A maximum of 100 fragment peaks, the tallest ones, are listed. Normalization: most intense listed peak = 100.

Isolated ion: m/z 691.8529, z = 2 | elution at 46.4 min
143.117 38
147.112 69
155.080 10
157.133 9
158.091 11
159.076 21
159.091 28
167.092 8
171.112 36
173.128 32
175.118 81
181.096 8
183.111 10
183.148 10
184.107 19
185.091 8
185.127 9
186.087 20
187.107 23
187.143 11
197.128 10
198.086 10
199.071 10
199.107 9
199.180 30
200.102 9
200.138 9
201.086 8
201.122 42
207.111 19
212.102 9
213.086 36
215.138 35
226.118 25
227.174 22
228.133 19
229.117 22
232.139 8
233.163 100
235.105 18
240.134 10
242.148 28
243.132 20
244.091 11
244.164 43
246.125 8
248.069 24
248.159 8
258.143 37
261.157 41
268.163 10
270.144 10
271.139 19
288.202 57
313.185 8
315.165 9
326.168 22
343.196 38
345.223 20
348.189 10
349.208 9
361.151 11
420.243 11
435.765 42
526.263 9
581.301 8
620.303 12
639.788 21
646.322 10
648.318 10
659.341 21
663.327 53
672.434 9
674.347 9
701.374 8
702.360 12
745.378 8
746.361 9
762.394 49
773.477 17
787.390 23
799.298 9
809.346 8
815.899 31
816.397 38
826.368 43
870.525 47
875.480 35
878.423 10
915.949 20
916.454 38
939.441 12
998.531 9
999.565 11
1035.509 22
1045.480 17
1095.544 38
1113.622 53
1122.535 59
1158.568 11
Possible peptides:
1. LFSC(+57.02)LVNEATTK (confidence 99%)
Molecular formula: C60H99N15O20S | Mass error: +0.1 ppm | Matched intensity: 24% | Cleavages seen: 9 of 11 | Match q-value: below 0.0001 | Protein match: Uncharacterized protein (PTTT1_LOCUS5315, A0A8J9T5T2) | Organism: Phaeodactylum tricornutum | Observed mass: 1381.691 Da | Order not shown by the fragments: L1-F2, N7-E8
Ions assigned: 147.112 (y1); 233.163 (a2); 248.159 (y2); 261.157 (b2); 348.189 (b3); 349.208 (y3); 361.151 (int. SC(+57.02)L); 420.243 (y4); 663.327 (y6); 702.360 (b6-H2O); 745.378 (y7-NH3); 762.394 (y7); 816.397 (b7-H2O); 875.480 (y8); 1035.509 (y9); 1122.535 (y10)

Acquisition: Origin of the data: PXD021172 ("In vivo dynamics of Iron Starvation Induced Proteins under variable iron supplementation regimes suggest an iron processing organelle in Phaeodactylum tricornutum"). Sample: Phaeodactylum tricornutum. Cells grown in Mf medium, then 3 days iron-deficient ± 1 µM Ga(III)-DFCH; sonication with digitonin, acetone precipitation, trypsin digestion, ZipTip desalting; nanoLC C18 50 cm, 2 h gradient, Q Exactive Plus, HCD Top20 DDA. Sample conditions: material: cells. The proteins were cleaved with trypsin. The mass spectrometer used for acquisition was Q Exactive Plus.